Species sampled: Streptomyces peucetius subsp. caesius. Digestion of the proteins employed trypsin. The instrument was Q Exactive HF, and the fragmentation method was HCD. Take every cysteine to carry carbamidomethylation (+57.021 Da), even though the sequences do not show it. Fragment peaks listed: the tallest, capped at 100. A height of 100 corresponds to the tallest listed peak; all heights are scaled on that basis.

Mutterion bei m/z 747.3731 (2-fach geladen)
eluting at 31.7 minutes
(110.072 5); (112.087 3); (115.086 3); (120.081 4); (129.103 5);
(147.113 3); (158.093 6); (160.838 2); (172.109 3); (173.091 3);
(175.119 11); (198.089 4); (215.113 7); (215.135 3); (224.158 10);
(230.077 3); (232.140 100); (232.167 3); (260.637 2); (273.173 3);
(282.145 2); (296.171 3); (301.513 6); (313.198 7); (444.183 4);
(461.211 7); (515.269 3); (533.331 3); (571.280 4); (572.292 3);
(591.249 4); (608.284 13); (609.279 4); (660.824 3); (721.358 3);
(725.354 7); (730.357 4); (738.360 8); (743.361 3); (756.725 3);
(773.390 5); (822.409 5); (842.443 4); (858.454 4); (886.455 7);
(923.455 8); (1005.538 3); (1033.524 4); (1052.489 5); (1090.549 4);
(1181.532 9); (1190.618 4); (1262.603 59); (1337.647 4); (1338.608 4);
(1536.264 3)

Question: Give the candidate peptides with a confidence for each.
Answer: VGREETTIFGGDGR
Chance of being right: 0.99

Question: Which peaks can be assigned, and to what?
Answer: y2 at 232.140 | b12 at 1262.603 | y6 at 608.284 | y1 at 175.119 | y11 at 1181.532 | parent-H2O++ at 738.360 | y9 at 923.455 | y5 at 461.211 | b3 at 313.198 | b8 at 886.455 | y2-NH3 at 215.113 | y1-NH3 at 158.093 | a2 at 129.103 | y10 at 1052.489 | y8 at 822.409 | b7 at 773.390 | b9 at 1033.524 | y6-NH3 at 591.249 | b10 at 1090.549 | imm F at 120.081 | b5 at 571.280 | y12 at 1337.647 | y5-NH3 at 444.183 | imm R-NH3 at 112.087 | a9 at 1005.538 | b3-NH3 at 296.171 | y7 at 721.358 | y12-NH3++ at 660.824 | internal-GGD at 230.077

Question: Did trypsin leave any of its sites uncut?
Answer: Missed cleavage count: 1; located after R3.

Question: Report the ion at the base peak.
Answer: Peak at m/z 232.140, assigned y2: the last 2 residues (GR), charge 1+.

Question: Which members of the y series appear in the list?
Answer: y1, y2, y5, y6, y7, y8, y9, y10, y11 and y12.

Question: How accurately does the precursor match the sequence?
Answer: The calculated m/z is 747.3708, so the error is +3.1 ppm.